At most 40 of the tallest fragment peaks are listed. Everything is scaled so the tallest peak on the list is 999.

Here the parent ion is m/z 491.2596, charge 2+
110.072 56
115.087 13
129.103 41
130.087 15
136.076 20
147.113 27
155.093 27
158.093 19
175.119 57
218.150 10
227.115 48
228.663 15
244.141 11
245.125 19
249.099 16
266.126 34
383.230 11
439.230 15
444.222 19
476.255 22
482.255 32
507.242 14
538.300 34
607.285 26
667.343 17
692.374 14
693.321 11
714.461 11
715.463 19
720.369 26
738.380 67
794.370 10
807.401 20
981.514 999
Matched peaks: 175.119 y1 +R, 538.300 y4 +YLS, 667.343 y5 +E, 738.380 y6 +A, 244.141 b2 +SR, 444.222 b4 +AE, 607.285 b5 +Y, 720.369 b6 +L, 807.401 b7 +S, 158.093 y1-NH3, 245.125 y2-NH3, 439.230 y7-NH3²⁺, 227.115 b2-NH3, 692.374 a6, 482.255 prec-H2O²⁺, 981.514 prec, 136.076 Y immonium
Peptide: SRAEYLSR (0.99)
Elemental formula: C41H68N14O14
Precursor error: +0.7 ppm
Bonds covered: 6 of 7
Neutral mass: 980.505 Da

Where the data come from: Organism(s): Mus musculus. Proteins were proteolysed with trypsin. The instrument in this experiment was Q Exactive HF. Multiply charged fragments may be listed at their singly charged m/z, since the data were charge-deconvoluted.